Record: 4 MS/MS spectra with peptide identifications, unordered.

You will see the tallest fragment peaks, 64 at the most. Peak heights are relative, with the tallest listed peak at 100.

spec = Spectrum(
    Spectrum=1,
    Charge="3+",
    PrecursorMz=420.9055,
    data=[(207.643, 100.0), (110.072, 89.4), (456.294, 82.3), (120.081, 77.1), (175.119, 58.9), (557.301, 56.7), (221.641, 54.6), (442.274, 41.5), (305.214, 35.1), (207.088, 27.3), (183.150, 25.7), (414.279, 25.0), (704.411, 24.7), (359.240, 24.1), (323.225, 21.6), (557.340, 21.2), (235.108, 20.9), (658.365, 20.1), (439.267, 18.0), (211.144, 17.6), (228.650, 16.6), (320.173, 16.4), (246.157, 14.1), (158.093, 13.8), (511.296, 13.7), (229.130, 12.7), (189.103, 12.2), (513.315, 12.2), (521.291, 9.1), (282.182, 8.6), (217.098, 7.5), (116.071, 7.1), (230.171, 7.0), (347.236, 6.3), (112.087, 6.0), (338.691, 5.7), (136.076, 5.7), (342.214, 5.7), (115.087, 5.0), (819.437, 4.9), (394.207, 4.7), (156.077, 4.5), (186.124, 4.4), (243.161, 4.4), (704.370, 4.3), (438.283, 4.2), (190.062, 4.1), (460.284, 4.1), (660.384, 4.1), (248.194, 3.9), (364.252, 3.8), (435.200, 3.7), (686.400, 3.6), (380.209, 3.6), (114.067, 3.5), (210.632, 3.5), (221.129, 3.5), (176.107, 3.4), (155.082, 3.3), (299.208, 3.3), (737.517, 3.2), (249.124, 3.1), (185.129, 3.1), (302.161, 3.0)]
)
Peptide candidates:
1. [+304.2071]-HN[+0.9840]FTPLAR | confident
Modifications: a TMTpro tag on the N-terminus and deamidation on N2
Monoisotopic mass: 1259.6947 Da
Cleavages seen: 7 of 7
Assignments: 110.072 = imm(H) | 112.087 = imm(R-NH3) | 120.081 = imm(F) | 158.093 = y1-NH3 | 175.119 = y1 | 183.150 = PL-CO internal | 185.129 = LA internal | 211.144 = PL internal | 221.129 = FT-CO internal | 221.641 = b1++ | 228.650 = y4++ | 229.130 = y2-NH3 | 246.157 = y2 | 249.124 = FT internal | 282.182 = PLA internal | 305.214 = whole tag | 342.214 = y3-NH3 | 359.240 = y3 | 394.207 = b4-H2O++ | 414.279 = a1 | 438.283 = y4-H2O | 439.267 = y4-NH3 | 442.274 = b1 | 456.294 = y4 | 557.301 = b2 | 557.340 = y5 | 686.400 = y6-H2O | 704.370 = b3 | 704.411 = y6 | 819.437 = y7

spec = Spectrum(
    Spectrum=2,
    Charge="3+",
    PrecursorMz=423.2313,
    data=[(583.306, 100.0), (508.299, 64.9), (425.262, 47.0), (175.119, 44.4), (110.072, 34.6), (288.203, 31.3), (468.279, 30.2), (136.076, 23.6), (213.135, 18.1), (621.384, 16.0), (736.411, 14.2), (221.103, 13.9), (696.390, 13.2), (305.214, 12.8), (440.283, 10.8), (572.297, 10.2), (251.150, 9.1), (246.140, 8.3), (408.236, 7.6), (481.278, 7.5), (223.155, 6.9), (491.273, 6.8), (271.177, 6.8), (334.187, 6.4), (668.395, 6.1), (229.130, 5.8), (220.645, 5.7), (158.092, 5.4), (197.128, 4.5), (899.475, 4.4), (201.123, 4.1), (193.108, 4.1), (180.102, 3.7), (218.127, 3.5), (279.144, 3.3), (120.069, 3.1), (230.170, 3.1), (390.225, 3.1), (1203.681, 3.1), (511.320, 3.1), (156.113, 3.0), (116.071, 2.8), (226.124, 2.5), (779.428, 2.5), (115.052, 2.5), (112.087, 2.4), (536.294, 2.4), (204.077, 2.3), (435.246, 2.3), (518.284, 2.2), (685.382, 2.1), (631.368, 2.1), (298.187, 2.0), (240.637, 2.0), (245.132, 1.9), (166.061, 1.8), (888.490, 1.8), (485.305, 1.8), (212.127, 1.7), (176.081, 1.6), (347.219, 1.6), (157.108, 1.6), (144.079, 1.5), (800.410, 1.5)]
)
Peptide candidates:
1. [+304.2071]-YDIM[+15.9949]HLR | confident
Modifications: a TMTpro tag on the N-terminus and oxidation on M4
Monoisotopic mass: 1266.6715 Da
Cleavages seen: 6 of 6
Assignments: 110.072 = imm(H) | 112.087 = imm(R-NH3) | 136.076 = imm(Y) | 157.108 = y1-H2O | 158.092 = y1-NH3 | 175.119 = y1 | 213.135 = y3++ | 223.155 = HL-CO internal | 251.150 = HL internal | 271.177 = y2-NH3 | 288.203 = y2 | 305.214 = whole tag | 408.236 = y3-NH3 | 425.262 = y3 | 440.283 = a1 | 468.279 = b1 | 508.299 = y4-CH4SO | 572.297 = y4 | 583.306 = b2 | 621.384 = y5-CH4SO | 668.395 = a3 | 685.382 = y5 | 696.390 = b3 | 736.411 = y6-CH4SO | 779.428 = b4-CH4SO | 800.410 = y6

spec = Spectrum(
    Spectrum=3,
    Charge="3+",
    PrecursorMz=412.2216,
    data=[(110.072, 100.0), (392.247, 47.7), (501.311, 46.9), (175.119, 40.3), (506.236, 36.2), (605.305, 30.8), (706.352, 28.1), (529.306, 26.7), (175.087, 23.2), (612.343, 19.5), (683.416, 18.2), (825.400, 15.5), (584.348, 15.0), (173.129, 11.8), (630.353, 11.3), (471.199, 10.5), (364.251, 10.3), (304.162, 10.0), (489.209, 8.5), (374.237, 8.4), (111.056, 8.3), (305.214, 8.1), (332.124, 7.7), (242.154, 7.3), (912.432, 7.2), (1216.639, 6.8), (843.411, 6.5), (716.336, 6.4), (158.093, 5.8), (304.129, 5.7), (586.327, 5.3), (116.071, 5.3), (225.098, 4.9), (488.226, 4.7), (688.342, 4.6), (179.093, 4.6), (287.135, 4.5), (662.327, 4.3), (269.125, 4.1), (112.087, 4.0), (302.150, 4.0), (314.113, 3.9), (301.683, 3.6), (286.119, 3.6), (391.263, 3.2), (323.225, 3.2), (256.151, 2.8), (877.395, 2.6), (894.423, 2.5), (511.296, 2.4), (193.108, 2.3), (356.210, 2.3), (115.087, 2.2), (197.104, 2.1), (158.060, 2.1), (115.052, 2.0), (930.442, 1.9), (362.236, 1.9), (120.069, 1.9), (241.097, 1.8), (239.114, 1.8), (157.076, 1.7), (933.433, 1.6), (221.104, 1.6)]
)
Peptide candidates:
1. [+304.2071]-SHTVW[+15.9949]ER | probable
Modifications: a TMTpro tag on the N-terminus and oxidation on W5
Monoisotopic mass: 1233.6427 Da
Cleavages seen: 6 of 6
Assignments: 110.072 = imm(H) | 112.087 = imm(R-NH3) | 158.093 = y1-NH3 | 175.119 = y1 | 221.104 = HT-H2O internal | 239.114 = HT internal | 256.151 = b2-H2O++ | 287.135 = y2-NH3 | 302.150 = VW[+15.9949] internal | 304.129 = W[+15.9949]E-CO internal | 304.162 = y2 | 305.214 = whole tag | 314.113 = W[+15.9949]E-H2O internal | 332.124 = W[+15.9949]E internal | 356.210 = b4-H2O++ | 364.251 = a1 | 392.247 = b1 | 488.226 = y3-H2O | 489.209 = y3-NH3 | 501.311 = a2 | 506.236 = y3 | 511.296 = b2-H2O | 529.306 = b2 | 605.305 = y4 | 612.343 = b3-H2O | 630.353 = b3 | 688.342 = y5-H2O | 706.352 = y5 | 825.400 = y6-H2O | 843.411 = y6

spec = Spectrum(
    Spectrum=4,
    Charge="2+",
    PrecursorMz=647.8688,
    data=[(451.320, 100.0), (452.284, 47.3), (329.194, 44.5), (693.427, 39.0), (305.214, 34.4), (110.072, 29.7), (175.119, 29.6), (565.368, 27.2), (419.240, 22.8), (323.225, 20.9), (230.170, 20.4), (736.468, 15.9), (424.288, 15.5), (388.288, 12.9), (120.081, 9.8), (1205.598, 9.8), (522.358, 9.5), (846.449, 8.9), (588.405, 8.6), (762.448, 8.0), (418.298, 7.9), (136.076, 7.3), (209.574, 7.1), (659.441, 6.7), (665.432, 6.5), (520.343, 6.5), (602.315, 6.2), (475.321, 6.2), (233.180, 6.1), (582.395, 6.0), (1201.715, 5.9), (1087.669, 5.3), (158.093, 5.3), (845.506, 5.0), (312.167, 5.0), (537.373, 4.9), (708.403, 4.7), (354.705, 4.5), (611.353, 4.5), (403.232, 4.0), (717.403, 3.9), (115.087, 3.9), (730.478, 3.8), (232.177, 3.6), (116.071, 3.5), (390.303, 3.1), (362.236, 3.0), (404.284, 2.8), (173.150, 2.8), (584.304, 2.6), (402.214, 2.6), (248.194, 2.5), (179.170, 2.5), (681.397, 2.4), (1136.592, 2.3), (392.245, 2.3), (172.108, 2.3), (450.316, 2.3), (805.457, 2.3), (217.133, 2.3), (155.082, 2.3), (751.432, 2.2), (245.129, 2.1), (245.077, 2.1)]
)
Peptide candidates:
1. [+304.2071]-FLDAVDPGR via the M+1 peak | probable
Modifications: a TMTpro tag on the N-terminus
Monoisotopic mass: 1292.7049 Da
Cleavages seen: 5 of 8
Assignments: 120.081 = imm(F) | 158.093 = y1-NH3 | 175.119 = y1 | 305.214 = whole tag | 312.167 = y3-NH3 | 329.194 = y3 | 424.288 = a1 | 452.284 = b1 | 537.373 = a2 | 565.368 = b2 | 751.432 = b4

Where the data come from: This one is from Homo sapiens. Digestion: trypsin. Instrument used: Q Exactive HF-X. Note that fragments of known charge are reported as if singly charged.